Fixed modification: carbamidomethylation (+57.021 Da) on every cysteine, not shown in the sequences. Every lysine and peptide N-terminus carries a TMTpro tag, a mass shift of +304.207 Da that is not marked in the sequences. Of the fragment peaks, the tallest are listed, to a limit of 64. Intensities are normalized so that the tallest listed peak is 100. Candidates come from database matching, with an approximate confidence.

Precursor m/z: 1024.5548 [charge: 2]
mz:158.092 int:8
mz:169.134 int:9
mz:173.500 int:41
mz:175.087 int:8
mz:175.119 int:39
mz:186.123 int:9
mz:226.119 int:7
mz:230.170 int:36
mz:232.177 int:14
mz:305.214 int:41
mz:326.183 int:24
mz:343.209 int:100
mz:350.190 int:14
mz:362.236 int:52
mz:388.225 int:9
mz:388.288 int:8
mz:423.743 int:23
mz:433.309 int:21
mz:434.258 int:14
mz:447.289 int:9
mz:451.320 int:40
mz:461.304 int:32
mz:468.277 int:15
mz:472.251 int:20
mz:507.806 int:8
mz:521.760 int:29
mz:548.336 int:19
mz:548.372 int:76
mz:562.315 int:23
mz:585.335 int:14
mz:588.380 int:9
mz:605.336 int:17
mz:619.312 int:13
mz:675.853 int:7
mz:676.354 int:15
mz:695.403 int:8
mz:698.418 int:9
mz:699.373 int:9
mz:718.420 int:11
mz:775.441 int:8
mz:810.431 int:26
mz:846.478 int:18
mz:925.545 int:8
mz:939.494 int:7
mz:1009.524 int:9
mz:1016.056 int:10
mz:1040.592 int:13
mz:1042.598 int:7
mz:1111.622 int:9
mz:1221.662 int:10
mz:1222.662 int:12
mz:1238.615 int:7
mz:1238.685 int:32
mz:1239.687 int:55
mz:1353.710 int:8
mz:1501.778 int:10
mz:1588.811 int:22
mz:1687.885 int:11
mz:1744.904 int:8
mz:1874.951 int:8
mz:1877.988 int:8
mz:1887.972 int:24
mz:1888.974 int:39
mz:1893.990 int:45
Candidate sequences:
1. GVSFDQANNLLIEPAR (near certain)
Chemical formula: C84[13C]7H147N23[15N]2O28 | Monoisotopic mass: 2047.1023 Da | Error: -3.5 ppm | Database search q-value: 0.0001 | Precursor neutral mass: 2047.095 Da
Assignments: 175.119 y1; 343.209 y3; 472.251 y4; 585.335 y5; 698.418 y6; 925.545 y8; 1238.685 y11; 1353.710 y12; 362.236 b1; 461.304 b2; 548.336 b3; 695.403 b4; 810.431 b5; 1009.524 b7; 158.092 y1-17; 326.183 y3-17; 1221.662 y11-17; 1687.885 b13-18; 433.309 a2; 305.214 tag ion; 1222.662 y11-17 13C

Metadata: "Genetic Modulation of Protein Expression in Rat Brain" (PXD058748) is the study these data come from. The sample comes from Rattus norvegicus. Protein digestion was performed with trypsin. MS2 spectra: HCD, acquired on Orbitrap Fusion.